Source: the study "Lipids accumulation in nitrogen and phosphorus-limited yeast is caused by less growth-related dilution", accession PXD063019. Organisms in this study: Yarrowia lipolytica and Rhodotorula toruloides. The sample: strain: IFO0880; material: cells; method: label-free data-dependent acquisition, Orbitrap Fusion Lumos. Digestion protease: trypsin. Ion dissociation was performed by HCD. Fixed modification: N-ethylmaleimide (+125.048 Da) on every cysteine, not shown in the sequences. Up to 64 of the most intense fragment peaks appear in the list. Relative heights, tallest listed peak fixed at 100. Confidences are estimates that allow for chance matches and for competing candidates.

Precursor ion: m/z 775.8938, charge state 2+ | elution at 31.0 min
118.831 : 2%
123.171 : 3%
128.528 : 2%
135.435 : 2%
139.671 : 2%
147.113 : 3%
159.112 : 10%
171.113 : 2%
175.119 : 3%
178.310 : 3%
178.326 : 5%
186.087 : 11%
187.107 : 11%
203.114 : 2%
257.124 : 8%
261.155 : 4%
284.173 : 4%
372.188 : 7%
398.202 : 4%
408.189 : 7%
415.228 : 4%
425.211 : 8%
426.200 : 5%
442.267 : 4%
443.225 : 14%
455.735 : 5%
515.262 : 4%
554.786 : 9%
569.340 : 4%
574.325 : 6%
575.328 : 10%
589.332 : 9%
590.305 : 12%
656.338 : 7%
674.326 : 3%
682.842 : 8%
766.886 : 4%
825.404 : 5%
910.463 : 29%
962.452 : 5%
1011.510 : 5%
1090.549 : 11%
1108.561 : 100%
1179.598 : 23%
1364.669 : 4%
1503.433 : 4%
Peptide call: SVGQAPTPEDTALHK (99%)
Mods: none | Precursor error: -0.4 ppm | Share of listed intensity explained: 77% | Measured neutral mass: 1549.773 Da | Termini: one end was not made by the enzyme | Order not shown by the fragments: S1-V2, G3-Q4, P8-D10, T11-L13
Peak annotations:
118.831 : 2% [?]
123.171 : 3% [?]
128.528 : 2% [?]
135.435 : 2% [?]
139.671 : 2% [?]
147.113 : 3% [y1]
159.112 : 10% [a2]
171.113 : 2% [?]
175.119 : 3% [?]
178.310 : 3% [?]
178.326 : 5% [?]
186.087 : 11% [int(GQ)]
187.107 : 11% [b2]
203.114 : 2% [?]
257.124 : 8% [int(GQA)]
261.155 : 4% [?]
284.173 : 4% [y2]
372.188 : 7% [b4]
398.202 : 4% [y7-H2O 2+]
408.189 : 7% [?]
415.228 : 4% [a5]
425.211 : 8% [b5-H2O]
426.200 : 5% [b5-NH3]
442.267 : 4% [?]
443.225 : 14% [b5]
455.735 : 5% [y8 2+]
515.262 : 4% [?]
554.786 : 9% [y10 2+]
569.340 : 4% [y5]
574.325 : 6% [?]
575.328 : 10% [?]
589.332 : 9% [?]
590.305 : 12% [y11 2+]
656.338 : 7% [?]
674.326 : 3% [y13-NH3 2+]
682.842 : 8% [y13 2+]
766.886 : 4% [precursor-H2O 2+]
825.404 : 5% [?]
910.463 : 29% [y8]
962.452 : 5% [?]
1011.510 : 5% [y9]
1090.549 : 11% [y10-H2O]
1108.561 : 100% [y10]
1179.598 : 23% [y11]
1364.669 : 4% [y13]
1503.433 : 4% [?]